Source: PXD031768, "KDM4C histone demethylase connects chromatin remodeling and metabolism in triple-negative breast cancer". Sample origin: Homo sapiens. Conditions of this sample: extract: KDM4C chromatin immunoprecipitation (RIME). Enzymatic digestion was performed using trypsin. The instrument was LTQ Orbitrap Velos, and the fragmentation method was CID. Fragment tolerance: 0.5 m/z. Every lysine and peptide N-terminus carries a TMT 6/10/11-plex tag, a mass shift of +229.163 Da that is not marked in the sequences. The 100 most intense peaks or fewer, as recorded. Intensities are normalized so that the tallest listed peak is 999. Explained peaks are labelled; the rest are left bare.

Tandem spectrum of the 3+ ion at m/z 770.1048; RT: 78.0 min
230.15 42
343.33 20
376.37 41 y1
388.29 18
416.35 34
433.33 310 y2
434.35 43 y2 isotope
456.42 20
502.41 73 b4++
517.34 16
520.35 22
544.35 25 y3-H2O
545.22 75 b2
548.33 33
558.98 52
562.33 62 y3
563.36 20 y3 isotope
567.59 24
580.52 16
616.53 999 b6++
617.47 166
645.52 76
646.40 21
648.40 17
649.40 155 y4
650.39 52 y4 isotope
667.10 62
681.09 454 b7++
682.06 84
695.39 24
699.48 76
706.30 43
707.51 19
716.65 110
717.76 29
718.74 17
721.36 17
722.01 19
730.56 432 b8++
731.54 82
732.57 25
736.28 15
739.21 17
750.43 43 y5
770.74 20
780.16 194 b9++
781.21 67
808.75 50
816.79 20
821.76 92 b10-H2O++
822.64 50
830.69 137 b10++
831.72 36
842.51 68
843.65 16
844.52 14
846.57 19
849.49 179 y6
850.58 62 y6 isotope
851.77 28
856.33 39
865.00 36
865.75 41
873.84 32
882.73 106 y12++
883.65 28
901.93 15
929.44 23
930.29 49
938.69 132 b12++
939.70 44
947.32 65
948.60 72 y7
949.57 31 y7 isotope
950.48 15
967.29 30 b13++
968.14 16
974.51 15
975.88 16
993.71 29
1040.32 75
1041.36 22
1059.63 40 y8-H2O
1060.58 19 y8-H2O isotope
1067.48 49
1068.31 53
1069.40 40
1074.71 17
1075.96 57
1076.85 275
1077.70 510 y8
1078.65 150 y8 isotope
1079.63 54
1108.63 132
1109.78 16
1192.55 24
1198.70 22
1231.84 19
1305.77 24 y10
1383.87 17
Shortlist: {"WETKLDEVVTSEGK": 0.99}
Bonds covered: 10 of 13
Protein: Lysine-specific demethylase 4C (KDM4C, Q9H3R0)
Species: Homo sapiens
Measured neutral mass: 2307.293 Da
Order not fixed by the main ion series: W1-E2, T3-K4, L5-D6